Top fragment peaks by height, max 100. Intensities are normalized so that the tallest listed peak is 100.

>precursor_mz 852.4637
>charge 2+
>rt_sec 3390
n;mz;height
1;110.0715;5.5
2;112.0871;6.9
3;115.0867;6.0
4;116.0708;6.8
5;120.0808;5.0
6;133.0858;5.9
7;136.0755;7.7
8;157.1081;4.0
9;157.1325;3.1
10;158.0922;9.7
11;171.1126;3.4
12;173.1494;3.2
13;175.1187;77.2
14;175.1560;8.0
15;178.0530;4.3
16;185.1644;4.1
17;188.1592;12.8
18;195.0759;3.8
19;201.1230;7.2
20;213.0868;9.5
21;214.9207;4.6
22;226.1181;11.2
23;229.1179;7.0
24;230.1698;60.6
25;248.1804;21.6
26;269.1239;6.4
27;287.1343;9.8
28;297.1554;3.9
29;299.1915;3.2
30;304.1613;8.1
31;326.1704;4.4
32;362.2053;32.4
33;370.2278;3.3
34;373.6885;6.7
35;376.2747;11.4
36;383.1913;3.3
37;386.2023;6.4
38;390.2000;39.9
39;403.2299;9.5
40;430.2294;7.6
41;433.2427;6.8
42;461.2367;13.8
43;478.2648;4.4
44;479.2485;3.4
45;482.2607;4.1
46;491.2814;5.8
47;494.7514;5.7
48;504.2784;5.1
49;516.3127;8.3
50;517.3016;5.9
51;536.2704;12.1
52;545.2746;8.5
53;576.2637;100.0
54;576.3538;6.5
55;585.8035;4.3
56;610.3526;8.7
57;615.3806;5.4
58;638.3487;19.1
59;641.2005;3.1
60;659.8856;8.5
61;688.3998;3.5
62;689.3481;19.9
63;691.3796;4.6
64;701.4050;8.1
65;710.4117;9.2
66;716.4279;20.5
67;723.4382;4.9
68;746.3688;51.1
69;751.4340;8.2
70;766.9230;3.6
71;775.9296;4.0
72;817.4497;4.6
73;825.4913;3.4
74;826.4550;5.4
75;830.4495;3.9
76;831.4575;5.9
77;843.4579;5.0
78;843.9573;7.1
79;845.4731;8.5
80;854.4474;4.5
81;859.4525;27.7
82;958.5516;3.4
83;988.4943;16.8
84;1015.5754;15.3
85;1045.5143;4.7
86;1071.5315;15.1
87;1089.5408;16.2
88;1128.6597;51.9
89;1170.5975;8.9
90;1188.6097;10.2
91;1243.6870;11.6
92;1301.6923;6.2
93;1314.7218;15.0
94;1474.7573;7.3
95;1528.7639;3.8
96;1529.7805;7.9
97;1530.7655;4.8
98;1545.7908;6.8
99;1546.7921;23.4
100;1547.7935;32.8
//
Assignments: {"y1 +R": 175.1187, "y2 +E": 304.1613, "y3 +V": 403.2299, "y4 +I": 516.3127, "y5 +V": 615.3806, "y6 +T": 716.4279, "y7 +E": 845.4731, "y8 +L": 958.5516, "y9 +G": 1015.5754, "y10 +L": 1128.6597, "y11 +D": 1243.6870, "y12 +A": 1314.7218, "b1 +[+229.1629]-C[+57.0215]": 390.2000, "b2 +A": 461.2367, "b3 +D": 576.2637, "b4 +L": 689.3481, "b5 +G": 746.3688, "b6 +L": 859.4525, "b7 +E": 988.4943, "b8 +T": 1089.5408, "b9 +V": 1188.6097, "b10 +I": 1301.6923, "y1-H2O": 157.1081, "y1-NH3": 158.0922, "y2-NH3": 287.1343, "y3-NH3": 386.2023, "b8-H2O": 1071.5315, "b9-H2O": 1170.5975, "a1": 362.2053, "a2": 433.2427, "a6": 831.4575, "p-H2O^2": 843.4579, "int LG": 171.1126, "int TV": 201.1230, "int DL": 229.1179, "imm. R-NH3": 112.0871, "intact tag": 230.1698, "p-H2O^2+i": 843.9573}
Matches:
* [+229.1629]-C[+57.0215]ADLGLETVIVER 99%
Modifications: a TMT 6/10/11-plex tag on the N-terminus and carbamidomethylation on C1
Formula: C70[13C]4H127N18[15N]O24S
Error: +0.1 ppm
Observed mass: 1702.913 Da
Stretches of unproven order: none

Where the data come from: Proteins were proteolysed with trypsin.